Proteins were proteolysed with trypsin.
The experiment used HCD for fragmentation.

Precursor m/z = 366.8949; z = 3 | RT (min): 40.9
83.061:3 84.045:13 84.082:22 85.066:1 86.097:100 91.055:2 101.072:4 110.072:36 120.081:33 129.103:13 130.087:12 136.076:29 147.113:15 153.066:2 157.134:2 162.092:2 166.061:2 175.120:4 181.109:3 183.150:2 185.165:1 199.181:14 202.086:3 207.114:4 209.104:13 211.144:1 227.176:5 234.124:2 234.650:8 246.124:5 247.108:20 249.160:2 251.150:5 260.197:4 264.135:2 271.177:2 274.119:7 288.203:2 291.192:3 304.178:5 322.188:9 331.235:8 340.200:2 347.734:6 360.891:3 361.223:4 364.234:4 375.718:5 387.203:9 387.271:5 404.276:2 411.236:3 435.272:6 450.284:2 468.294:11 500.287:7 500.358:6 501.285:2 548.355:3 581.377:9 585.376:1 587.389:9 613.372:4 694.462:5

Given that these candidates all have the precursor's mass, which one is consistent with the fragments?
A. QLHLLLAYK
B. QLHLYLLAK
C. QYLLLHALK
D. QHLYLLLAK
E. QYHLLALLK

Candidate C. A count of matched b and y ions gives 1 for A, 2 for B, 10 for C, 2 for D and 3 for E.

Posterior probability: 0.99
Fragment ions: [(86.097, "imm(L/I)"), (110.072, "imm(H)"), (136.076, "imm(Y)"), (84.082, "imm(K-17)"), (147.113, "y1"), (199.181, "LL-28 internal"), (129.103, "y1-18"), (84.045, "imm(Q-17)"), (209.104, "HA internal"), (130.087, "y1-17"), (468.294, "y4"), (322.188, "LHA internal"), (581.377, "y5"), (387.203, "b3-18"), (234.650, "y4^2"), (331.235, "y3"), (500.287, "b4-18"), (274.119, "b2-18"), (347.734, "y6^2"), (435.272, "LLHA internal"), (375.718, "b6-18^2"), (227.176, "LL internal"), (251.150, "LH internal"), (694.462, "y6"), (101.072, "a1"), (364.234, "LLH internal"), (613.372, "b5-18"), (260.197, "y2"), (291.192, "y5^2"), (411.236, "b7-18^2"), (181.109, "HA-28 internal"), (360.891, "prec-18^3"), (264.135, "a2"), (404.276, "y7^2"), (450.284, "y4-18")]